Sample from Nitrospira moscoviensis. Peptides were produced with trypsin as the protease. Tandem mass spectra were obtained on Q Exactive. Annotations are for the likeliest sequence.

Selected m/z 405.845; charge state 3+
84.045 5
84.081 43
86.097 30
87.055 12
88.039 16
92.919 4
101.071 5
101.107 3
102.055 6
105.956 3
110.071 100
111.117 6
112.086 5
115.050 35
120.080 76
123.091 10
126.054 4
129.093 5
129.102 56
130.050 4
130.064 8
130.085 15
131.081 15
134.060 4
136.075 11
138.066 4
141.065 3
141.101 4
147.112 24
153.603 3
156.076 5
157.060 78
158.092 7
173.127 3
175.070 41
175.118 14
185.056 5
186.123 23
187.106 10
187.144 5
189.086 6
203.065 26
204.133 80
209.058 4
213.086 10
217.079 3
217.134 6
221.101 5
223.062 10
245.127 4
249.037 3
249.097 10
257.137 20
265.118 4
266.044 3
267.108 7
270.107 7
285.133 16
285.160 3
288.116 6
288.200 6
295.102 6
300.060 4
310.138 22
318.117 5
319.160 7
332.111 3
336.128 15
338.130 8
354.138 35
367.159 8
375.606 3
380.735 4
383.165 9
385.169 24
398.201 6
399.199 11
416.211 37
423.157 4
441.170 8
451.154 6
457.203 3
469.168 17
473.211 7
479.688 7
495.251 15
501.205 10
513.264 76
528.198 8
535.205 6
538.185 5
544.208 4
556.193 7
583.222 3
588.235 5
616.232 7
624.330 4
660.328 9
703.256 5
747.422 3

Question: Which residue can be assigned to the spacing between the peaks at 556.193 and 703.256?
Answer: A gap of 147.063 fits phenylalanine (F), residue mass 147.068.

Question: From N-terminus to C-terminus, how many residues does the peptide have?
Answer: 11 residues in total.

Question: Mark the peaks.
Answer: [(147.11, "y1 +K"), (204.13, "y2 +G"), (319.16, "y3 +D"), (416.21, "y4 +P"), (513.26, "y5 +P"), (257.14, "y5(2+)"), (660.33, "y6 +F"), (399.20, "y7(2+) +H"), (203.07, "b2 +SD"), (556.19, "b5 +SEH"), (703.26, "b6 +F"), (535.21, "b10(2+)"), (129.10, "y1-H2O"), (130.09, "y1-NH3"), (186.12, "y2-H2O"), (187.11, "y2-NH3"), (398.20, "y4-H2O"), (495.25, "y5-H2O"), (185.06, "b2-H2O"), (538.19, "b5-H2O"), (175.07, "a2"), (528.20, "a5"), (189.09, "int(SE-CO)"), (213.09, "int(PD)"), (217.08, "int(SE)"), (217.13, "int(FP-CO)"), (245.13, "int(FP)"), (249.10, "int(EH-H2O)"), (267.11, "int(EH)"), (270.11, "int(PDG)"), (285.13, "int(HF)"), (310.14, "int(PPD)"), (336.13, "int(SEH-H2O)"), (354.14, "int(SEH)"), (367.16, "int(PPDG)"), (457.20, "int(FPPD)"), (469.17, "int(DSEH)"), (501.21, "int(SEHF)"), (84.05, "E-H2O immonium"), (84.08, "K-NH3 immonium"), (88.04, "D immonium"), (101.11, "K immonium"), (102.06, "E immonium"), (110.07, "H immonium"), (120.08, "F immonium")]

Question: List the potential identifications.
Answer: SDSEHFPPDGK (99%)